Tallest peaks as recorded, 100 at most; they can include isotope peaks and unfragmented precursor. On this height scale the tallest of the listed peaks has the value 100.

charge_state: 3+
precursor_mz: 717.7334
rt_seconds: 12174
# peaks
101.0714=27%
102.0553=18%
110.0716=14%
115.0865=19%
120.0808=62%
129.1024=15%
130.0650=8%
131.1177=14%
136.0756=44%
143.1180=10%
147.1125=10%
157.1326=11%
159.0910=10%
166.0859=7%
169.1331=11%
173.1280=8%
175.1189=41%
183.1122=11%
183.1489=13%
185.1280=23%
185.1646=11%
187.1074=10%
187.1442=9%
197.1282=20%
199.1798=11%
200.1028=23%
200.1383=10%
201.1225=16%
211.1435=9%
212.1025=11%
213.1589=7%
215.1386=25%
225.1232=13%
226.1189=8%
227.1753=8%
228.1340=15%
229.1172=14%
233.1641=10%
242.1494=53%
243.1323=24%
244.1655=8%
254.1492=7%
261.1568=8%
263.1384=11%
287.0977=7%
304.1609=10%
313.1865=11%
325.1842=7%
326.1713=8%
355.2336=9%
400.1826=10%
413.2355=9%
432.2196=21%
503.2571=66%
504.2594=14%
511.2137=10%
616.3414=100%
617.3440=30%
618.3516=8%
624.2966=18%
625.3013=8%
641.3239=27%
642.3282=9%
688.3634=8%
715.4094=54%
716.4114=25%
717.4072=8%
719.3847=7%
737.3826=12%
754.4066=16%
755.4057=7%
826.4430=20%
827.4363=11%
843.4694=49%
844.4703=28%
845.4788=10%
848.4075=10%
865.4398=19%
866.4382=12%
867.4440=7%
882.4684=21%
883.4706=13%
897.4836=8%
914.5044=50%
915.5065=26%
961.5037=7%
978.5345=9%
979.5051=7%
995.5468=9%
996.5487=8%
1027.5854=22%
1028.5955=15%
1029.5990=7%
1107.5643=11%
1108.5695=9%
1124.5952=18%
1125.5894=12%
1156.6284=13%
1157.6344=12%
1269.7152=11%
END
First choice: LQLN(deam)GNLQLELAQVLAQER, probability 95% or LQLNGN(deam)LQLELAQVLAQER, probability 5%
PTMs: deamidation on N4
Molecular formula: C93H159N27O31
Monoisotopic mass: 2150.1695 Da
Precursor mass error: +4.1 ppm
Share of listed intensity explained: 72%
Backbone bonds with an ion: 15 of 18
Protein: Fatty acid synthase (FASN, P49327)
Location: 1188-1206
Annotation under the best match: 175.12: y1, 304.16: y2, 432.22: y3, 503.26: y4, 616.34: y5, 715.41: y6, 843.47: y7, 914.50: y8, 1027.59: y9, 1156.63: y10, 1269.72: y11, 242.15: b2, 355.23: b3, 641.32: b6, 754.41: b7, 882.47: b8, 995.55: b9, 1124.60: b10, 826.44: y7-NH3, 413.24: y7-H2O++, 897.48: y8-NH3, 225.12: b2-NH3, 624.30: b6-NH3, 737.38: b7-NH3, 865.44: b8-NH3, 1107.56: b10-NH3, 157.13: internal-LA-CO, 185.13: internal-LA, 185.16: internal-VL-CO, 200.10: internal-AQ, 200.14: internal-NL-CO, 201.12: internal-LN(deam)-CO, 213.16: internal-VL, 215.14: internal-LE-CO, 228.13: internal-NL, 229.12: internal-LN(deam), 243.13: internal-LE, 287.10: internal-N(deam)GN, 313.19: internal-LAQ, 400.18: internal-LN(deam)GN, 101.07: Imm-Q, 102.06: Imm-E, 504.26: y4 M+1, 617.34: y5 M+1, 618.35: y5 M+2, 625.30: b6-NH3 M+1, 642.33: b6 M+1, 716.41: y6 M+1, 755.41: b7 M+1, 844.47: y7 M+1, 845.48: y7 M+2, 866.44: b8-NH3 M+1, 867.44: b8-NH3 M+2, 883.47: b8 M+1, 915.51: y8 M+1, 996.55: b9 M+1, 1028.60: y9 M+1, 1029.60: y9 M+2, 1108.57: b10-NH3 M+1, 1125.59: b10 M+1, 1157.63: y10 M+1

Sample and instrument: organism=Homo sapiens. Conditions of this sample: material: breast tumour tissue (FFPE) spiked with super-SILAC mix. Cleavage enzyme: trypsin. Fragmentation: HCD.